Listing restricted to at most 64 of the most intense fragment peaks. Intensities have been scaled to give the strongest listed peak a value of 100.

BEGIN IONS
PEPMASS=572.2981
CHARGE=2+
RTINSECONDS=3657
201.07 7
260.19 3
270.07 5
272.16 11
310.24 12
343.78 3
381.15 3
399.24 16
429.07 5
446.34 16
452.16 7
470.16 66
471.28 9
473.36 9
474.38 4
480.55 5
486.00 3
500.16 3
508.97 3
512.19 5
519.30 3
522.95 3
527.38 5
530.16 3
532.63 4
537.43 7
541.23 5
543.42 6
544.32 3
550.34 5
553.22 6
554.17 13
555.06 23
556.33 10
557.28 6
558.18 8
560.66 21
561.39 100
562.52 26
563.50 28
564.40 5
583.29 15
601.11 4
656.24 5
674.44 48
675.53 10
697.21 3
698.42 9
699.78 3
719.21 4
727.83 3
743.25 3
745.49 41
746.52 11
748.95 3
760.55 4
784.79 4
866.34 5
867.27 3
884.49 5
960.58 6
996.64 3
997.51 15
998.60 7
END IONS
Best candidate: (-17.03)-QSAEALDSVLK [99%]
Chemical formula: C49H82N12O19; Calculated mass: 1142.5819 Da; Mass error: -0.2 ppm; Intensity explained: 68%; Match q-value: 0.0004
Fragment assignments:
- 260.19: y2+
- 446.34: y4+
- 561.39: y5+
- 674.44: y6+
- 745.49: y7+
- 473.36: y9++
- 270.07: b3+
- 399.24: b4+
- 470.16: b5+
- 583.29: b6+
- 698.42: b7+
- 884.49: b9+
- 997.51: b10+
- 543.42: y5-H2O+
- 272.16: y5-H2O++
- 381.15: b4-H2O+
- 452.16: b5-H2O+
- 866.34: b9-H2O+
- 563.50: precursor-H2O++
- 471.28: b5+ isotope
- 562.52: y5+ isotope
- 675.53: y6+ isotope
- 746.52: y7+ isotope
- 867.27: b9-H2O+ isotope
- 998.60: b10+ isotope

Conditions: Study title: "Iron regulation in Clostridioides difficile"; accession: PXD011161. Organism: Clostridioides difficile 050-P50-2011. The sample: material: cells (cytoplasmic proteome); genotype: wild type; treatment: high iron; dose: 15 µM iron; time: exponential growth phase; medium: Clostridium difficile minimal medium (CDMM). Digested with trypsin. Spectra from LTQ Orbitrap Elite, fragmentation method CID. Fragments were measured at unit resolution, so match them within 0.5 m/z.